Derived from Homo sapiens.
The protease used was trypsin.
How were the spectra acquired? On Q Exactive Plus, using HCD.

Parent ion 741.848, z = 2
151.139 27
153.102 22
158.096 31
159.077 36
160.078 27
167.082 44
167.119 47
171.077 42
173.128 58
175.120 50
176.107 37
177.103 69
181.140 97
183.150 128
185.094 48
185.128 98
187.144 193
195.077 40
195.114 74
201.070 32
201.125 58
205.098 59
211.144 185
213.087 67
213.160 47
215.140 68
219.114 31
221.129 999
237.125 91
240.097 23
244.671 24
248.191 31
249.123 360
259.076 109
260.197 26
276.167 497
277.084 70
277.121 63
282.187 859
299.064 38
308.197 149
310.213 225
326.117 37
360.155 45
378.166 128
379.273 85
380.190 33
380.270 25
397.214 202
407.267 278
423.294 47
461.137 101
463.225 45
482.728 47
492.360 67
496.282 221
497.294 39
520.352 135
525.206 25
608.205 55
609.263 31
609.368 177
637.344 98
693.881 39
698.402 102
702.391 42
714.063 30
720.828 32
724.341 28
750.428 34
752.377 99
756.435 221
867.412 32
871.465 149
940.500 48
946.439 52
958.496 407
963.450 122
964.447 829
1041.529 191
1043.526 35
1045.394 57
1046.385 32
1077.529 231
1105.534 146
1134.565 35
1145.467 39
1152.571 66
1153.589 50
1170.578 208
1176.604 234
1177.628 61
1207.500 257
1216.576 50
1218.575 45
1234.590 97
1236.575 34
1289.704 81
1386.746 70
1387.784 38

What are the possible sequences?
* TFEM(+15.99)SDFIVDTR(+6.02) (99%)

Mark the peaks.
181.140 is y1, 221.129 is a2, 249.123 is b2, 282.187 is y2, 360.155 is b3-H2O, 378.166 is b3, 380.190 is y3-NH3, 397.214 is y3, 496.282 is y4, 525.206 is b4, 609.368 is y5, 756.435 is y6, 871.465 is y7, 940.500 is y8-H2O, 958.496 is y8, 1041.529 is y9-CH4SO, 1105.534 is y9, 1170.578 is y10-CH4SO, 1216.576 is y10-H2O, 1234.590 is y10

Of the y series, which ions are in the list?
y1, y2, y3, y4, y5, y6, y7, y8, y9 and y10.

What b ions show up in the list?
b2, b3 and b4.

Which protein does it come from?
Filamin-B (FLNB, O75369), residues 2017 to 2028.

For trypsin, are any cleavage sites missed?
No missed sites.